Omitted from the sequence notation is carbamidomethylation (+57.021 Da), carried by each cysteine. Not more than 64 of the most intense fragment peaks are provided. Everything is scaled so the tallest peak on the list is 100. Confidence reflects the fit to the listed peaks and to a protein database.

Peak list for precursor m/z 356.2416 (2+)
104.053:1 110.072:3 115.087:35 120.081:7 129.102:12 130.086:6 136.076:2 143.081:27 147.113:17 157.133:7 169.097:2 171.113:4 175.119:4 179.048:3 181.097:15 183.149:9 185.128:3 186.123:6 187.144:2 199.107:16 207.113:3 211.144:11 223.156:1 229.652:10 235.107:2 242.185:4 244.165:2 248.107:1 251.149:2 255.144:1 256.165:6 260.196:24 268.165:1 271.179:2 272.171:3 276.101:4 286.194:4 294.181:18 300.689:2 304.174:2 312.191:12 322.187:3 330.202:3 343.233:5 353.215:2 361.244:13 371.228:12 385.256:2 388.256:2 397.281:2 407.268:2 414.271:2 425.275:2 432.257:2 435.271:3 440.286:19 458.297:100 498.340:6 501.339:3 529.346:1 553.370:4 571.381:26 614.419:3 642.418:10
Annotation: y1 147.113, y4 388.256, y5 501.339, y6 614.419, b2 211.144, y1-H2O 129.102, y1-NH3 130.086, y4-NH3 371.228, a2 183.149
Sequences that fit: {"PLIVAAK": "about even"}

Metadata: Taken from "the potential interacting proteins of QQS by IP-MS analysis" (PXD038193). Species: Arabidopsis thaliana. The study looks for proteins that interact with QQS in Arabidopsis anthers at flower stages 12-15. Anthers from plants overexpressing tagged QQS (35S:QQS-Flag or 35S:QQS-GFP) and from wild type were immunoprecipitated with anti-FLAG or anti-GFP and analysed by MS. Wild type serves as the background control for each tag. Anthers at flower stages 12-15 were collected; proteins were immunoprecipitated via the FLAG or GFP tag and analysed by LC-MS/MS on an LTQ instrument. Experimental condition: material: anthers; time: flower stage 12-15; genotype: wild type; extract: anti-FLAG immunoprecipitation. For digestion, trypsin was used. Note that the data were acquired on LTQ with HCD fragmentation.